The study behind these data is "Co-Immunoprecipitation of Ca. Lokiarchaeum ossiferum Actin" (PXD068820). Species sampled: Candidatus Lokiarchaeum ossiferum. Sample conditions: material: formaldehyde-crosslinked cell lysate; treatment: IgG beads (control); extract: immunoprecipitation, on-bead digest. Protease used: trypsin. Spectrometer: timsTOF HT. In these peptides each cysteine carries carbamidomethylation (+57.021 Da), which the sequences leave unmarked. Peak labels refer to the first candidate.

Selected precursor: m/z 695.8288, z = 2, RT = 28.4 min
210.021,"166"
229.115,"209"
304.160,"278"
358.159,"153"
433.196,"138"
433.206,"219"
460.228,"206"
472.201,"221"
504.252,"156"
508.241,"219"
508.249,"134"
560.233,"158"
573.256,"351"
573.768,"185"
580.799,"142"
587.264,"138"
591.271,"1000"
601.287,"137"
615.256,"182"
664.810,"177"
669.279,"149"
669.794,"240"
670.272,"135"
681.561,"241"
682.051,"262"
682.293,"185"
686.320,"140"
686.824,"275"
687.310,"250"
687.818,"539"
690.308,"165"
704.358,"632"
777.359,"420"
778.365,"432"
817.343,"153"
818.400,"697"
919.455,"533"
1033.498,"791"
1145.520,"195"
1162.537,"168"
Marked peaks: 304.160: y2 | 433.206: y3 | 591.271: y5 | 704.358: y6 | 818.400: y7 | 919.455: y8 | 460.228: y8^2 | 1033.498: y9 | 1162.537: y10 | 229.115: b2 | 358.159: b3 | 472.201: b4 | 573.256: b5 | 508.241: y9-H2O^2 | 1145.520: y10-NH3 | 669.279: b6-H2O | 670.272: b6-NH3 | 686.824: precursor-H2O^2 | 687.310: precursor-NH3^2
Possible sequences:
  DLENTNLSAEER: secure
Chemical formula: C55H91N17O25
Calculated mass: 1389.6372 Da
Error: +4.2 ppm
Bonds covered: 8 of 11
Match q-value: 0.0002
Source protein: Uncharacterized protein (NEF87_002893, A0ABY6HTD0)
Organism: Candidatus Lokiarchaeum